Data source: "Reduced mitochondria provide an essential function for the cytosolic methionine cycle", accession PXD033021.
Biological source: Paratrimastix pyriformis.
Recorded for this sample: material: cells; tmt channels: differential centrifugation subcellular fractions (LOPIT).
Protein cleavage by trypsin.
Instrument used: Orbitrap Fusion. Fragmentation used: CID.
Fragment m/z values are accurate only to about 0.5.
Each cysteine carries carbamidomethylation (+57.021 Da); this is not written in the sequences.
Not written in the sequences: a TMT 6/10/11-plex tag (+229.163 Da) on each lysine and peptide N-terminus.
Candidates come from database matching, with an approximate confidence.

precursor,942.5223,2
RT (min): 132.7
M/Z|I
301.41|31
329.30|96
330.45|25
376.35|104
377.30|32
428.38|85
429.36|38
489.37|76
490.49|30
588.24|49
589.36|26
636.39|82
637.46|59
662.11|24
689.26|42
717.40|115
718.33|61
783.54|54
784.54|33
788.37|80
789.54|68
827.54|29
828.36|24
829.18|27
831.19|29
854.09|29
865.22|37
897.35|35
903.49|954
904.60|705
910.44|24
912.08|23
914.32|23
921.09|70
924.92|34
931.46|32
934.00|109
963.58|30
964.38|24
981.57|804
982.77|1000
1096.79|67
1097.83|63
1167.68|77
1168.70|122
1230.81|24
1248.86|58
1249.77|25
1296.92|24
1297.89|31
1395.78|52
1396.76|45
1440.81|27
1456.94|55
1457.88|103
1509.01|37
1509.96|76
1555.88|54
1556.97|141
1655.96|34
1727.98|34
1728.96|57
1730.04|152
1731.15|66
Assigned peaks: 376.35 is y1+ +K, 489.37 is y2+ +L, 636.39 is y3+ +F, 783.54 is y4+ +F, 981.57 is y6+ +PT, 1096.79 is y7+ +D, 1167.68 is y8+ +A, 1555.88 is y11+ +VCE, 329.30 is b1+ +V, 428.38 is b2+ +V, 588.24 is b3+ +C, 717.40 is b4+ +E, 788.37 is b5+ +A, 903.49 is b6+ +D, 1395.78 is b10+, 963.58 is y6-H2O+, 301.41 is a1+, 377.30 is y1+ iso1, 490.49 is y2+ iso1, 718.33 is b4+ iso1, 784.54 is y4+ iso1, 904.60 is b6+ iso1, 1396.76 is b10+ iso1
Top candidate: VVCEADPTFFLK (0.99)
Modifications: only the fixed ones
Molecular formula: C82[13C]8H140N16[15N]2O23S
Calculated monoisotopic mass: 1883.0269 Da
Precursor error: +1.7 ppm
Intensity explained: 56%
Bonds covered: 10 of 11
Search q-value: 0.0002
Protein match: DNA-directed RNA polymerase subunit beta (PAPYR_2188, A0ABQ8USS4)